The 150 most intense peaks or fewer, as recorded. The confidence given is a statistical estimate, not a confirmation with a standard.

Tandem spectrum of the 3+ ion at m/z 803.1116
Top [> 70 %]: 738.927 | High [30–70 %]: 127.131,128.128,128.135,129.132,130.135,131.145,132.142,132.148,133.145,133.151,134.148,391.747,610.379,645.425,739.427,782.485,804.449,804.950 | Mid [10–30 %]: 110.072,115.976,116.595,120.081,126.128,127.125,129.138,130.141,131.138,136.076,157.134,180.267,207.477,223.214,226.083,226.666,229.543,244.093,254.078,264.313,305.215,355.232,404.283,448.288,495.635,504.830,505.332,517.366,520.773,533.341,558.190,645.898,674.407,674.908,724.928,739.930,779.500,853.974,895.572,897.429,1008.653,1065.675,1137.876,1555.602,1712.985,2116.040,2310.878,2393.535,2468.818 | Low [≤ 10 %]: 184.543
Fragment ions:
b1 +(+304.21)-V: 404.283
b2 +L: 517.366
b4 +GA: 645.425
b5 +H: 782.485
b5 2+: 391.747
b6 +I: 895.572
b6 2+: 448.288
b7 +L: 1008.653
b7 2+: 504.830
b8 +G: 1065.675
b8 2+: 533.341
b10 2+ +PG: 610.379
b11 2+ +A: 645.898
b12 2+ +G: 674.407
b13 2+ +E: 738.927
int NE-H2O: 226.083
int NE: 244.093
immonium H: 110.072
tag ion: 305.215
tag reporter: 126.128
tag reporter: 127.125
tag reporter: 127.131
tag reporter: 128.128
tag reporter: 128.135
tag reporter: 129.132
tag reporter: 129.138
tag reporter: 130.135
tag reporter: 130.141
tag reporter: 131.138
tag reporter: 131.145
tag reporter: 132.142
tag reporter: 132.148
tag reporter: 133.145
tag reporter: 133.151
tag reporter: 134.148
b12 2+ iso1: 674.908
b13 2+ iso1: 739.427
b13 2+ iso2: 739.930
ID: (+304.21)-VLGAHILGPGAGEMVNEAALAL
Estimated probability: 0.99
Modified residues: a TMTpro tag on the N-terminus | Formula: C101[13C]7H180N26[15N]2O31S | Theoretical neutral mass: 2406.3266 Da | Error: -5.6 ppm | Intensity explained: 68% | Bonds covered: 11 of 21 | Peptide ends: one end was not made by the enzyme

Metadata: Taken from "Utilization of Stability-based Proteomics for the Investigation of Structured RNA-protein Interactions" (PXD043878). Taxon: Homo sapiens. The sample: strain: LNCaP; material: nuclear lysate. Enzyme: trypsin. The instrument was Orbitrap Exploris 480, and the fragmentation method was HCD.